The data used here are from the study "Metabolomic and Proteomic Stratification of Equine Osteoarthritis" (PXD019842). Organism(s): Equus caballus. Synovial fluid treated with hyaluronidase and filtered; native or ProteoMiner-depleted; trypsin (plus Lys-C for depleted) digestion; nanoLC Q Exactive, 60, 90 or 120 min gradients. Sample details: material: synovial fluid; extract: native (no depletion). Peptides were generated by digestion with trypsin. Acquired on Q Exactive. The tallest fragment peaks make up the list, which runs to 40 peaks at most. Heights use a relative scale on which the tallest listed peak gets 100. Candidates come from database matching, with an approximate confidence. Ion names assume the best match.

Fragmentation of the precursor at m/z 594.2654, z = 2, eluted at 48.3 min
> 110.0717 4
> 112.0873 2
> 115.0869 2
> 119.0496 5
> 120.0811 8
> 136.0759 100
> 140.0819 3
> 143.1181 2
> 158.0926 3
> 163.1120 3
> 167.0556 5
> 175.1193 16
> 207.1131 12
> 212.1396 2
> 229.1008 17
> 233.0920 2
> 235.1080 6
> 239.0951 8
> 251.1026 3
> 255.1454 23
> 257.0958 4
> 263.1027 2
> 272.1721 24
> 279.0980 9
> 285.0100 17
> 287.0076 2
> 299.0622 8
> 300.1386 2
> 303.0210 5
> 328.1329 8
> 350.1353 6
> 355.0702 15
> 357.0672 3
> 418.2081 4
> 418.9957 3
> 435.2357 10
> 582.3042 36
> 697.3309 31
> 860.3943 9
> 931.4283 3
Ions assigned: {"y1+": 175.12, "y2+": 272.17, "y3+": 435.24, "y4+": 582.30, "y5+": 697.33, "y6+": 860.39, "y7+": 931.43, "b2+": 257.10, "b3+": 328.13, "y1-NH3+": 158.09, "y2-NH3+": 255.15, "y3-NH3+": 418.21, "a2+": 229.10, "a3+": 300.14, "internal AY-CO": 207.11, "internal AY": 235.11, "internal YD-CO": 251.10, "internal DF": 263.10, "internal YD": 279.10, "internal AYD": 350.14, "Imm-R-NH3": 112.09, "Imm-F": 120.08, "Imm-Y": 136.08}
Top candidate: C[+39.9949]LAYDFYPR, probability 0.75